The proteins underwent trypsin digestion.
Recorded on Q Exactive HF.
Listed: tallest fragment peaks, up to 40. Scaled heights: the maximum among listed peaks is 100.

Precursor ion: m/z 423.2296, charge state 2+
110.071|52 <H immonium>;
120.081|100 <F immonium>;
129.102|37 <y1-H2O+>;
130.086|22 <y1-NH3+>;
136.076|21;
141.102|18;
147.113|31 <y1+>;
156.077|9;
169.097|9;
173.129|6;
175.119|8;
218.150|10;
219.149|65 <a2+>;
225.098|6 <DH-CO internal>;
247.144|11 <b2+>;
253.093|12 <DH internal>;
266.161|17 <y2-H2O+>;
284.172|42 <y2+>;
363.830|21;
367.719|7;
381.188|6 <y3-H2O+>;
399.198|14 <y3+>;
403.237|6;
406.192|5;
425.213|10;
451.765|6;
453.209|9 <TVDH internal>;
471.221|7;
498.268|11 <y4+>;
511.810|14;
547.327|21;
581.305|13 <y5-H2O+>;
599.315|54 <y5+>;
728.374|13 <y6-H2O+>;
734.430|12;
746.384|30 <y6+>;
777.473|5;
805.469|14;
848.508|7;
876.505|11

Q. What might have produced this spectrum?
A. VFTVDHK
Confidence in the match: 0.99

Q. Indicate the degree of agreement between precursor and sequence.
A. Calculated m/z: 423.2294; error: +0.4 ppm.

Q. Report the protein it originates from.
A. Complement C3 (C3, Q2UVX4, Bos taurus), residues 148 to 154.

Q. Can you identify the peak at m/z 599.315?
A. Ion y5+ is the peak at m/z 599.315: the last 5 residues (TVDHK), charge 1+.

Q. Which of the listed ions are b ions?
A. b2.